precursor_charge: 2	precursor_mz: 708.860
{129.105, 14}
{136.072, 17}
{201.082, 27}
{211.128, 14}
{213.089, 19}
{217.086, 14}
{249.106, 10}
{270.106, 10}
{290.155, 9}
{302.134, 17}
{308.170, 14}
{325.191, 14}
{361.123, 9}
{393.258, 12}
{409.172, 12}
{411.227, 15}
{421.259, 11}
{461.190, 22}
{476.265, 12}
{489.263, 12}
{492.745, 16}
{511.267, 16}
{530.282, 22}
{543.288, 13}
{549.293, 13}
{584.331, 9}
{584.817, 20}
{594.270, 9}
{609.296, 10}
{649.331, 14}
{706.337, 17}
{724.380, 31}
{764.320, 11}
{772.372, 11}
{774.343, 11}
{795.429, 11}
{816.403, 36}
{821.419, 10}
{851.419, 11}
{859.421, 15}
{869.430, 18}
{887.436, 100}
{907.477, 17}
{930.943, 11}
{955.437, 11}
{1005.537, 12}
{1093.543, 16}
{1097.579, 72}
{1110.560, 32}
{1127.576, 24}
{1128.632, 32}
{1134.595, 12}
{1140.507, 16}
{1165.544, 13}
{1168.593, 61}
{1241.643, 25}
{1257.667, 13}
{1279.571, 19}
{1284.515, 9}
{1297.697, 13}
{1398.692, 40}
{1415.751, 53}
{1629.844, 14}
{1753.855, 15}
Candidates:
- LGHISTDYPLAET (0.99)
Mods: none
Formula: C63H97N15O22
Matched intensity: 39%
Backbone bonds with an ion: 8 of 12
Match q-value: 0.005
From protein: Zinc transporter ZIP3 (SLC39A3, Q9BRY0)
Location: 77-89
Organism: Homo sapiens
Neutral mass: 1415.705 Da
Residues whose order the peaks leave open: L1-H3, S5-D7
Annotated peaks: 249.106 -> y2; 290.155 -> b3-H2O; 302.134 -> y3-H2O; 308.170 -> b3; 393.258 -> a4; 411.227 -> internal-PLAE; 421.259 -> b4; 492.745 -> b9++; 530.282 -> y5; 549.293 -> b10++; 584.817 -> b11++; 649.331 -> b12++; 706.337 -> b7-H2O; 724.380 -> b7; 869.430 -> b8-H2O; 887.436 -> b8; 1097.579 -> b10; 1168.593 -> b11; 1297.697 -> b12

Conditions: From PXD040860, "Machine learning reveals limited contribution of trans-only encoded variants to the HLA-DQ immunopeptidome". Source species: Homo sapiens. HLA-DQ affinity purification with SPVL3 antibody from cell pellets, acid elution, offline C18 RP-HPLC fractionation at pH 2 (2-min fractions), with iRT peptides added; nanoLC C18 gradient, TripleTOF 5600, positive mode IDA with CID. Recorded for this sample: run type: fraction series; strain: IHW09093; material: HLA-homozygous B lymphoblastoid cells; medium: RPMI with 15% fetal bovine serum and sodium pyruvate; extract: HLA-DQ-bound peptides (SPVL3 antibody affinity eluate); fraction: RP-HPLC fraction 20. Sample preparation did not include digestion with a protease. Data acquired on TripleTOF 5600.